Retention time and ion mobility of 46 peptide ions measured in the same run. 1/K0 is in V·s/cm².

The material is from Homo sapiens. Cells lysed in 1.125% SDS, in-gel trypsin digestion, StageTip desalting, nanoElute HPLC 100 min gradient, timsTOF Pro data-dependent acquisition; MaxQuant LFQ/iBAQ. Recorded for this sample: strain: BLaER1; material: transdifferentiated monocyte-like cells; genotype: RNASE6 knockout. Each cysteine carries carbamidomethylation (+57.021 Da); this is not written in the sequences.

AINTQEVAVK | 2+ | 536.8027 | 19.0 min | 0.845
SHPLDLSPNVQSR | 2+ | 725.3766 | 27.3 min | 0.980
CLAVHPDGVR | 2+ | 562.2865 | 14.9 min | 0.900
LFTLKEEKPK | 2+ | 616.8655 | 17.8 min | 0.951
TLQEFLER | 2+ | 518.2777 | 51.2 min | 0.849
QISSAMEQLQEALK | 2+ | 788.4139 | 73.9 min | 1.038
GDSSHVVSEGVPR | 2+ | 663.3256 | 13.0 min | 0.940
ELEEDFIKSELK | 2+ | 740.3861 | 58.7 min | 1.049
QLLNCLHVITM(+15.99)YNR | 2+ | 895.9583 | 63.0 min | 1.129
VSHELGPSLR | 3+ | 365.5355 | 15.6 min | 0.722
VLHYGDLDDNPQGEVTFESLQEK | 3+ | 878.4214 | 67.6 min | 0.963
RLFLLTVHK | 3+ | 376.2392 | 35.8 min | 0.703
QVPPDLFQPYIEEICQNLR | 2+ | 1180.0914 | 91.4 min | 1.250
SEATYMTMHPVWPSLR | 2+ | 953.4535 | 71.1 min | 1.183
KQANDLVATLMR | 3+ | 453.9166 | 51.9 min | 0.761
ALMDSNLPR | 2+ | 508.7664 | 34.6 min | 0.850
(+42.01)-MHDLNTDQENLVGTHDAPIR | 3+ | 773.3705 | 51.0 min | 0.971
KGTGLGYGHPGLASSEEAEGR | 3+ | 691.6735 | 21.0 min | 0.884
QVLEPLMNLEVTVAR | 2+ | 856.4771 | 83.8 min | 1.094
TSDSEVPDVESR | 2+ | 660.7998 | 21.2 min | 0.921
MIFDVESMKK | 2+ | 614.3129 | 47.8 min | 0.928
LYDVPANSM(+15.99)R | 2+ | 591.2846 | 21.6 min | 0.881
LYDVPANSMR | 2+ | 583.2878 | 33.5 min | 0.872
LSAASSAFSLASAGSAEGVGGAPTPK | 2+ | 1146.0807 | 67.1 min | 1.222
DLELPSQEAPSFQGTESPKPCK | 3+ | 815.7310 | 57.0 min | 0.928
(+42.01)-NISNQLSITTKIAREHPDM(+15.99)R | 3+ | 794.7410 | 85.1 min | 0.978
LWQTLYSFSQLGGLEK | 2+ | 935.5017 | 86.3 min | 1.152
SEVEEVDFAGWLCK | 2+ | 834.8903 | 80.3 min | 1.062
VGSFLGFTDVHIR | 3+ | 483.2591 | 70.4 min | 0.775
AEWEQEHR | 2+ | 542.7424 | 7.5 min | 0.857
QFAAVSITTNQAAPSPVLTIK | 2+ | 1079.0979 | 74.7 min | 1.234
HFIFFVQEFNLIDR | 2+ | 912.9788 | 87.9 min | 1.124
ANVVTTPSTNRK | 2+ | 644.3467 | 7.6 min | 0.948
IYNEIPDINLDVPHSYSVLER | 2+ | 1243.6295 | 80.1 min | 1.296
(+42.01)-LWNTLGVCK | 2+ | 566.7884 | 69.7 min | 0.885
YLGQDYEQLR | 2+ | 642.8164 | 41.6 min | 0.950
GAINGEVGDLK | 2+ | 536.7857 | 27.8 min | 0.872
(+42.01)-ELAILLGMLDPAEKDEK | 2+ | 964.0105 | 95.2 min | 1.265
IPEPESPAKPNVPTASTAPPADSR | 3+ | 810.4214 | 38.7 min | 0.915
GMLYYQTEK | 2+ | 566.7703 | 28.8 min | 0.895
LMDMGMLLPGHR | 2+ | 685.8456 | 69.3 min | 0.997
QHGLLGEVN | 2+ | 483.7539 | 27.7 min | 0.818
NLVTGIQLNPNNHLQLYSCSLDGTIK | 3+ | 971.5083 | 78.0 min | 0.996
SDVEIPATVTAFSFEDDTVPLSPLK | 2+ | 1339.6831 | 89.4 min | 1.357
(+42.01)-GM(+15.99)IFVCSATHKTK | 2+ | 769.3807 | 33.7 min | 1.026
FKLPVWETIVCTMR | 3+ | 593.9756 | 85.1 min | 0.786